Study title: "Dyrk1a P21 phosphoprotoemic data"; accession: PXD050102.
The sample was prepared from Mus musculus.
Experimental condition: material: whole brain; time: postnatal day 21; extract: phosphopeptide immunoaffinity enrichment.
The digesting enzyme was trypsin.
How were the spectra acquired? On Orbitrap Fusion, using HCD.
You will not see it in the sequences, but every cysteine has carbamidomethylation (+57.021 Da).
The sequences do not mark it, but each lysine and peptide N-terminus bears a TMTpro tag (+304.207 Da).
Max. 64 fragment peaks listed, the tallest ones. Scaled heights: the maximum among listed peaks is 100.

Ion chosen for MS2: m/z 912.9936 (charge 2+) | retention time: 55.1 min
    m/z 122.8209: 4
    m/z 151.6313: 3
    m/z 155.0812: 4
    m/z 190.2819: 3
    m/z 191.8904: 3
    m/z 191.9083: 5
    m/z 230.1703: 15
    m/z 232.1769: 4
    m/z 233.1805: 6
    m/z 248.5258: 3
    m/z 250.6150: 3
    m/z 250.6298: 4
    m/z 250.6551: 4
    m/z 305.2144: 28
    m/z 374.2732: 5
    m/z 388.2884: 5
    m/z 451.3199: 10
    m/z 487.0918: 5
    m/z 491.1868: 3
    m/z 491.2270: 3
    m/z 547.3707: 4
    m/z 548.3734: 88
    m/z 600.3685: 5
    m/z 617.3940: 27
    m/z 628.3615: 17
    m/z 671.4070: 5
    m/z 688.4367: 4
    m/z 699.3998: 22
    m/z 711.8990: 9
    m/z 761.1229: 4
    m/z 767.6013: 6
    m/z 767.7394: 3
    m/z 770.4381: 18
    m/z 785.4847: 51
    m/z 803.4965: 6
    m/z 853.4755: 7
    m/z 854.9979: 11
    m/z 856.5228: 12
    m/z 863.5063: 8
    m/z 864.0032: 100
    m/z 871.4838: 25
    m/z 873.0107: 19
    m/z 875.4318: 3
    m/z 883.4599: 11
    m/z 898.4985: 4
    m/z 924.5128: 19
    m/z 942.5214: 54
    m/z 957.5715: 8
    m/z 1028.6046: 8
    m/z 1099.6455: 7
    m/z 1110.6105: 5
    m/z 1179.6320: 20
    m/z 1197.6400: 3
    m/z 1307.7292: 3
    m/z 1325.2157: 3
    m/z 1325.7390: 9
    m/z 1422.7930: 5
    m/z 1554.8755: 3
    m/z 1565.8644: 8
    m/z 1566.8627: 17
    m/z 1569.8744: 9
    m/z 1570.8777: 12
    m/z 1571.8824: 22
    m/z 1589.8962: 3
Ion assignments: y1 (451.32) | y2 (548.37) | y5 (883.46) | b3 (628.36) | b4 (699.40) | b5 (770.44) | b6 (871.48) | b7 (942.52) | b9 (1110.61) | y3-H3PO4 (617.39) | y4-H3PO4 (688.44) | y5-H3PO4 (785.48) | y6-H3PO4 (856.52) | y7-H3PO4 (957.57) | y8-H3PO4 (1028.60) | y9-H3PO4 (1099.65) | y11-H3PO4 (1325.74) | b6-H2O (853.48) | b7-H2O (924.51) | b10-H3PO4 (1179.63) | a1 (374.27) | a3 (600.37) | a4 (671.41) | precursor-H3PO4^2 (864.00) | whole tag (305.21)
Peptide candidates:
#1 PPEAATAPAS(ph)PK, 99%
PTMs: phosphorylation on S10 | Formula: C66[13C]14H132N15[15N]4O26P | Theoretical neutral mass: 1823.9680 Da | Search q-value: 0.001 | Cleavage: one end was not made by the enzyme | Order taken from the database: P1-E3, P8-A9